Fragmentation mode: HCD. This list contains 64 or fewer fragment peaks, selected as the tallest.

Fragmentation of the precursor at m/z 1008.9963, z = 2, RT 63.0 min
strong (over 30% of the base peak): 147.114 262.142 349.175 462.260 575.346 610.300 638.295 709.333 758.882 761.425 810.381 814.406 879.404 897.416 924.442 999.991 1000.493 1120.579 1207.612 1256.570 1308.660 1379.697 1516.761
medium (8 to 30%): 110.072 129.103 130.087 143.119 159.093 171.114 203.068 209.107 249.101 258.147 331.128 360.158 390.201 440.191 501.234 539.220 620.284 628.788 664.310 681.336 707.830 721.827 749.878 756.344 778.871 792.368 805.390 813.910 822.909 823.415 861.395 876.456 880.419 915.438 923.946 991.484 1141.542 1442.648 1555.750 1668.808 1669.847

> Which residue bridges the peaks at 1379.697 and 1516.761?
With a residue mass of 137.059, histidine (H) matches the gap of 137.064.

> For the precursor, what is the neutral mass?
Taking the proton mass 1.00728 off the m/z and then multiplying by 2 gives 2015.978 Da.

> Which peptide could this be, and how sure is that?
- AVSDQHATSPFDWLLSDK 99%

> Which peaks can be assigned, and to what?
immonium H: 110.072
y1-H2O: 129.103
y1-NH3: 130.087
a2: 143.119
y1: 147.114
immonium W: 159.093
b2: 171.114
int. SD: 203.068
int. HA: 209.107
b3: 258.147
y2: 262.142
int. SDQ: 331.128
y3: 349.175
int. PFD: 360.158
y4: 462.260
b5: 501.234
y5: 575.346
a6: 610.300
b6-H2O: 620.284
b12^2+: 628.788
b6: 638.295
a7: 681.336
b7: 709.333
b13^2+: 721.827
y13-H2O^2+: 749.878
y13^2+: 758.882
y6: 761.425
b8-H2O: 792.368
b8: 810.381
y14-H2O^2+: 813.910
y14-NH3^2+: 814.406
y14^2+: 822.909
y14^2+ M+1: 823.415
y7: 876.456
b9-H2O: 879.404
y15^2+: 880.419
b9: 897.416
y16-NH3^2+: 915.438
y16^2+: 923.946
y16^2+ M+1: 924.442
precursor-H2O^2+: 999.991
precursor-NH3^2+: 1000.493
y9: 1120.579
b11: 1141.542
y10: 1207.612
b12: 1256.570
y11: 1308.660
y12: 1379.697
b13: 1442.648
y13: 1516.761
b15: 1668.808

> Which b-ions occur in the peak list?
b2, b3, b5, b6, b7, b8, b9, b11, b12, b13 and b15.

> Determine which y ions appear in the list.
y1, y2, y3, y4, y5, y6, y7, y9, y10, y11, y12, y13, y14, y15 and y16.